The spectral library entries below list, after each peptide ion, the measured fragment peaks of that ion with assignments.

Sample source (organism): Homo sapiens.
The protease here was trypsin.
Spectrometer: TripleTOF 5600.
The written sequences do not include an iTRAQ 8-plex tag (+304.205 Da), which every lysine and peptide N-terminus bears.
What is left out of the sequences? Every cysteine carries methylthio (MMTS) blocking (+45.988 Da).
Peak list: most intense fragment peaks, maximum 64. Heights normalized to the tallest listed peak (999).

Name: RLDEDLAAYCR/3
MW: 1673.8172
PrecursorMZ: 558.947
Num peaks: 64
102.056 185 imm. E
110.070 649
136.076 592 imm. Y
137.084 129
141.093 148
143.102 368
145.102 361
147.112 258
158.091 221 y1-NH3
161.110 185
175.119 467 y1
201.184 672
203.182 185
215.139 148
217.087 148
219.192 185
225.094 92
227.108 111
229.122 148
245.071 92
257.089 92
259.088 92
304.229 221
305.209 397
305.210 336 whole tag
306.146 129 internal AAY
307.090 130 y2-NH3
309.220 111
323.219 424
324.114 92 y2
345.718 56
346.229 92
390.301 111
418.295 999
419.277 438
420.241 111
440.279 314
444.283 430
451.317 296
461.319 166 b1
467.244 636 b5++
467.752 314
487.196 131
523.192 111
523.800 167 b6++
531.372 116
614.408 74
615.317 80
629.253 350 y5
672.396 99 b3-NH3
689.401 92
689.430 447 b3
742.327 446 y6
743.312 112
744.342 129
756.342 55
788.419 55
857.353 112 y7
884.420 55
898.519 55
916.460 79 b5-NH3
933.427 56
1046.601 74
1674.824 647 p
Match confidence: 99%

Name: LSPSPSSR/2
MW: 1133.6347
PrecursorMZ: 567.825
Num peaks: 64
101.079 23
139.088 27
141.100 65
143.103 101
145.109 104
147.109 69
149.117 31
157.099 41
158.091 28 y1-NH3
163.107 44
175.075 20
175.120 67 y1
185.093 41
201.182 186
203.185 55
205.192 43
219.191 114
221.194 32
226.120 75
227.118 25
232.139 20
254.118 21
304.227 49
305.211 111 whole tag
314.150 20
376.286 37
390.299 37 a1
404.282 301
417.302 20
418.295 200 b1
428.182 24
429.210 87 y4-NH3
446.239 54 y4
451.315 126
461.302 79
477.332 20 a2
487.319 193 b2-H2O
504.329 20
505.324 319 b2
529.207 20
538.347 152
558.810 29 p-H2O++
559.328 23
613.295 41 y6-NH3
625.374 142
630.316 182 y6
689.423 34 b4
717.349 349 y7
730.439 38
769.424 32
800.443 20
812.433 33
813.413 24
830.427 548
884.464 20
914.455 29
916.438 31
971.494 44
986.513 20
988.516 37
990.539 63
992.543 29
994.550 33
1134.638 999 p
Match confidence: 95%